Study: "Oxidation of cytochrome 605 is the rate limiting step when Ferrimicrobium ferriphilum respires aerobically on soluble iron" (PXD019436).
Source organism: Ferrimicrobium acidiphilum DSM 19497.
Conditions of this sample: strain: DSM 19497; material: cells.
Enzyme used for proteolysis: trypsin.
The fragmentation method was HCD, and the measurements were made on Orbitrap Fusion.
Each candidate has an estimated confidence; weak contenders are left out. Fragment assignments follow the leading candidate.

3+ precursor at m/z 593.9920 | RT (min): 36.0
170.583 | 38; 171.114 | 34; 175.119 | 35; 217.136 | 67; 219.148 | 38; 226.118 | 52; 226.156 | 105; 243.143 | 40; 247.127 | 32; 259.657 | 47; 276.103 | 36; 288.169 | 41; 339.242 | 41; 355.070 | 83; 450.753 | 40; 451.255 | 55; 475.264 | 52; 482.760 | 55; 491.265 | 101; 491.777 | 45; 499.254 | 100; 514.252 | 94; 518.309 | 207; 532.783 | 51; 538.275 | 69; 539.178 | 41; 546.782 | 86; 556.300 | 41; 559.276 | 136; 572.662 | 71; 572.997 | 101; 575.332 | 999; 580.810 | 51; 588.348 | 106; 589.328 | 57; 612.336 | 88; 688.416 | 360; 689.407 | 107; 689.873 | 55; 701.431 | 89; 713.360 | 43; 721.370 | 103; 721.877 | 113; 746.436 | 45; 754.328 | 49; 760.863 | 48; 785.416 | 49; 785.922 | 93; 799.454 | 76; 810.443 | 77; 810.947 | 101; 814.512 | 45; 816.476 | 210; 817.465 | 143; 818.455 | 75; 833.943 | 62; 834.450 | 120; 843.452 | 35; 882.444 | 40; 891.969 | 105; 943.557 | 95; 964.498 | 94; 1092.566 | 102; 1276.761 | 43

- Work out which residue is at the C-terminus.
  R = arginine.

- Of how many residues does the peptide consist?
  Length: 15 residues.

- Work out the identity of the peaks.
  * 175.119 = y1 +R
* 518.309 = y4 +PVF
* 259.657 = y4++
* 575.332 = y5 +G
* 288.169 = y5++
* 688.416 = y6 +L
* 816.476 = y7 +Q
* 721.370 = y12++
* 785.416 = y13++ +K
* 833.943 = y14++ +P
* 556.300 = y14+++
* 339.242 = b3 +LPK
* 746.436 = b6 +PFY
* 817.465 = b7 +A
* 964.498 = b8 +M[Oxidation]
* 482.760 = b8++
* 1092.566 = b9 +Q
* 546.782 = b9++
* 799.454 = b7-H2O
* 538.275 = b9-NH3++
* 572.662 = p-CH4SO+++
* 171.114 = int(LG)
* 226.156 = int(PK)
* 276.103 = int(M[Oxidation]Q)
* 754.328 = int(PFYAM[Oxidation]Q)
* 572.997 = p-CH4SO+++ iso1
* 721.877 = y12++ iso1
* 834.450 = y14++ iso1

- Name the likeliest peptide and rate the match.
  LPKPFYAM[Oxidation]QLGPVFR (confidence 99%)